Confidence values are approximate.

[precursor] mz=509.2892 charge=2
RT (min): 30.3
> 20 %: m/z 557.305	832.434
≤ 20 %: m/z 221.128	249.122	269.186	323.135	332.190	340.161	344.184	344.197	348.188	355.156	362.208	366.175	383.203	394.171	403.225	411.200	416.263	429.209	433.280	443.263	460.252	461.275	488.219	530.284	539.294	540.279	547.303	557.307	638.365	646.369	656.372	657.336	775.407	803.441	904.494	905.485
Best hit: LTFVPGANAK - very strong
Modifications: none; Matched intensity: 72%; Backbone bonds with an ion: 7 of 9; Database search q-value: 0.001; Protein match: DUF2125 domain-containing protein (CCNA_02304, A0A0H3CBR5); Position in protein: 158-167; Precursor neutral mass: 1016.564 Da; Order taken from the database: N8-K10
Matched peaks: 221.13 int(TF-CO), 249.12 int(TF), 332.19 y3, 340.16 int(PGAN), 344.20 b3-H2O, 362.21 b3, 403.23 y4, 411.20 int(PGANA), 433.28 a4, 443.26 b4-H2O, 460.25 y5, 461.28 b4, 540.28 y6-NH3, 557.31 y6, 656.37 y7, 803.44 y8, 904.49 y9

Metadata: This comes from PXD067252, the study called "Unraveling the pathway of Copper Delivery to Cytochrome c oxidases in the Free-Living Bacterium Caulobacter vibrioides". Sample: Caulobacter vibrioides NA1000. Recorded for this sample: strain: NA1000; material: whole cells. Digestion of the proteins employed trypsin. The peptides were measured on timsTOF Pro.